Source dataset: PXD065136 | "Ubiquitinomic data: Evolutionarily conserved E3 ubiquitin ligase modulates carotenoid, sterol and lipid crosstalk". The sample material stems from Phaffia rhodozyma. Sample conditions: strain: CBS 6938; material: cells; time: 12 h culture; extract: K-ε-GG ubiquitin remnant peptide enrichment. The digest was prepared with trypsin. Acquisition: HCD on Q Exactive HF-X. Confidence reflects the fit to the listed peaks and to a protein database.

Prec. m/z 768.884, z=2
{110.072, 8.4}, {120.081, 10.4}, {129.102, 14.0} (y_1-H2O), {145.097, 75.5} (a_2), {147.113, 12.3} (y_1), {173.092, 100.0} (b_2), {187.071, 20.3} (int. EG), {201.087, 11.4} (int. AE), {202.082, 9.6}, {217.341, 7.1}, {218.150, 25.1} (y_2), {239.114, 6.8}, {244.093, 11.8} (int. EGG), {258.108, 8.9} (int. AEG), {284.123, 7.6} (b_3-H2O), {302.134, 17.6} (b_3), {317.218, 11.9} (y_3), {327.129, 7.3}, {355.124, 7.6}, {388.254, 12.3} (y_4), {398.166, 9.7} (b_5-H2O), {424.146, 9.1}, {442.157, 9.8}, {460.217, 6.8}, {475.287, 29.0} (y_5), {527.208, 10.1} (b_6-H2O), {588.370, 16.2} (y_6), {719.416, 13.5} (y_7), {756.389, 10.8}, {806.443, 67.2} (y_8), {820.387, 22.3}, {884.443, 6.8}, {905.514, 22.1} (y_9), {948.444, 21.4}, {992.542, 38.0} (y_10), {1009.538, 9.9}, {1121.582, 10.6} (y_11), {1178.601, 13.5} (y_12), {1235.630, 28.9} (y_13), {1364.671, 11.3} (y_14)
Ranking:
1. TAEGGESVSMLSAVAK: very high, 99%
Mods: none | Chemical formula: C63H109N17O25S | Calculated mass: 1535.7501 Da | Matched intensity: 80% | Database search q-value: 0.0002 | Protein match: Carbon-nitrogen hydrolase (A0A0F7SW05) | Residues: 86-101 | Organism: Phaffia rhodozyma | Precursor neutral mass: 1535.753 Da | Order not shown by the fragments: T1-A2